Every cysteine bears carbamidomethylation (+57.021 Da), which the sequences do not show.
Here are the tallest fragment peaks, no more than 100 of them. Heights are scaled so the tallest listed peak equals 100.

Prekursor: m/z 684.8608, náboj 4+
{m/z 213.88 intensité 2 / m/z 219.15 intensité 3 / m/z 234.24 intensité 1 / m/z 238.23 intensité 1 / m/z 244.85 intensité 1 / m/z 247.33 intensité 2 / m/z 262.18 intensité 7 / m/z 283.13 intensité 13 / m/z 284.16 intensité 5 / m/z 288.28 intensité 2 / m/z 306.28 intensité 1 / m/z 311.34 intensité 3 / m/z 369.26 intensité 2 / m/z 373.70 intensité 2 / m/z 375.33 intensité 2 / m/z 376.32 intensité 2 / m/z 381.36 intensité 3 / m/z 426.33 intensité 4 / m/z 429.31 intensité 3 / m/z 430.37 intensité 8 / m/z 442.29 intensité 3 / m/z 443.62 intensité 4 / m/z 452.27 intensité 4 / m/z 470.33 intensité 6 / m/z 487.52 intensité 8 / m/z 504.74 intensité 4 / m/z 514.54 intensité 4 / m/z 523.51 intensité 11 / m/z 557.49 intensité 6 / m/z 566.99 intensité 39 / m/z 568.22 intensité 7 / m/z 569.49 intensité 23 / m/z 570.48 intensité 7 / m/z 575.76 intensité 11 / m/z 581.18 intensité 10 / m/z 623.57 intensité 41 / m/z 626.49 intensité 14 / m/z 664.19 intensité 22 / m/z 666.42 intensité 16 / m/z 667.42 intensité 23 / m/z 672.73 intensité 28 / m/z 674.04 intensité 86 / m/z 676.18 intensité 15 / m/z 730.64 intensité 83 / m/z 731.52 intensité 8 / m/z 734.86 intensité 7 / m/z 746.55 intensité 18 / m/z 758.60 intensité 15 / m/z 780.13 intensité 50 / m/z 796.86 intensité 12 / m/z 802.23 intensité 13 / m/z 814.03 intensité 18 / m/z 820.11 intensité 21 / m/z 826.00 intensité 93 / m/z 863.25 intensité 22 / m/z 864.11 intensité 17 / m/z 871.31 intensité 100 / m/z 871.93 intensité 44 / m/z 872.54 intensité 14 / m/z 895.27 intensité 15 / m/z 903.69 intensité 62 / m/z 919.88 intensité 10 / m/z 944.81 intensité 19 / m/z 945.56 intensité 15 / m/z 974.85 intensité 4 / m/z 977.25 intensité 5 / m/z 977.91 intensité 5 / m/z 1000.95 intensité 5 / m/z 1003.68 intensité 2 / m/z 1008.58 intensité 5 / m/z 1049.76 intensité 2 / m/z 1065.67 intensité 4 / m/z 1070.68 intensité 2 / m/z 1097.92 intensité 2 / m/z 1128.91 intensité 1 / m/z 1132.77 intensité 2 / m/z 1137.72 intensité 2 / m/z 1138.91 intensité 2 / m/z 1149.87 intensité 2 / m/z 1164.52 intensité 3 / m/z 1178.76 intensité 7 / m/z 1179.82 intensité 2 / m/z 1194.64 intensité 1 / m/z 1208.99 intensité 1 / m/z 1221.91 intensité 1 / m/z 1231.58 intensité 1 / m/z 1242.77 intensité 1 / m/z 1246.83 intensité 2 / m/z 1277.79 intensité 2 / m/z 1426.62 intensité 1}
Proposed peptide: FNSDASKEEGIVLTISADLPFAQKR [near certain, 99%]
Modifications: none | Molecular formula: C121H194N32O40 | Calculated monoisotopic mass: 2735.4130 Da | Intensity explained: 43% | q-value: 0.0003 | Protein's organism: Staphylococcus aureus | Stretches of unproven order: F1-N2, S6-E9, G10-I11, A17-D18, L19-R25
Peaks accounted for:
430.37,y7++
523.51,y9++
1132.77,y10
566.99,y10++
623.57,y11++
674.04,y12++
730.64,y13++
780.13,y14++
734.86,y20+++
758.60,y21+++
796.86,y22+++
826.00,y23+++
262.18,b2
1008.58,b9
504.74,b9++
746.55,y6 or b14++
820.11,y23-H2O+++ or y23-NH3+++

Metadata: Source species: Staphylococcus aureus subsp. aureus str. Newman. Sample details: strain: Newman; material: cells; medium: chemically defined medium without methionine; treatment: methionine addition after methionine deprivation; dose: 10 mM methionine. Protein cleavage by trypsin. Fragments were measured at unit resolution, so match them within 0.5 m/z.